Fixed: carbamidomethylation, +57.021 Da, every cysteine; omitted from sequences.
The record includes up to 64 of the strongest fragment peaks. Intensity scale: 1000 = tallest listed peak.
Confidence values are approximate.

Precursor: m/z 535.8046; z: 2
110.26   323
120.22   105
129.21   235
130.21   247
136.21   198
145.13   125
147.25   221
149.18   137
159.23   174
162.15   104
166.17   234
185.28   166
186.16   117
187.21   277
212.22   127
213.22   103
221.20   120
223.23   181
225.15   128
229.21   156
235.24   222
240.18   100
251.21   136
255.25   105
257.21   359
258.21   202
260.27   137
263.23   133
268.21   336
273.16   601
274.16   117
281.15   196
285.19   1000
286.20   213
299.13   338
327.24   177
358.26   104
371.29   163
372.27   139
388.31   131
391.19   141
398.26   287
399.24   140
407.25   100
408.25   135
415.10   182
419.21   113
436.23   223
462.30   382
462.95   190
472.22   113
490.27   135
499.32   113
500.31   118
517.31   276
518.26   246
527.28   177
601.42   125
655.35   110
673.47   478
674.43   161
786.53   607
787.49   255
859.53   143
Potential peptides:
1. FHLGVEQLK: 99%
Modifications: none
Calculated monoisotopic mass: 1069.5920 Da
Error: +2.4 ppm
From protein: Uncharacterized protein (25N14.160, Q586K1)
Location: 771-779
Protein's organism: Trypanosoma brucei
Precursor neutral mass: 1069.595 Da
Residues whose order the peaks leave open: G4-V5
Peaks accounted for: 110.26 [imm(H)], 147.25 [y1], 257.21 [a2], 260.27 [y2], 285.19 [b2], 371.29 [y3-NH3], 388.31 [y3], 398.26 [b3], 462.30 [y8 2+], 499.32 [y4-H2O], 500.31 [y4-NH3], 517.31 [y4], 673.47 [y6], 674.43 [y6 M+1], 786.53 [y7], 787.49 [y7 M+1]

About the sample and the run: The sample comes from Trypanosoma brucei. Recorded for this sample: strain: procyclic form 29-13; material: mitochondrial extract; extract: streptavidin pulldown of biotinylated proteins; genotype: RESC6-TurboID, RESC14 RNAi. Peptides were generated by digestion with trypsin. MS instrument: Orbitrap Fusion Lumos | fragmentation: HCD. Expect fragment mass errors of up to 0.5 m/z.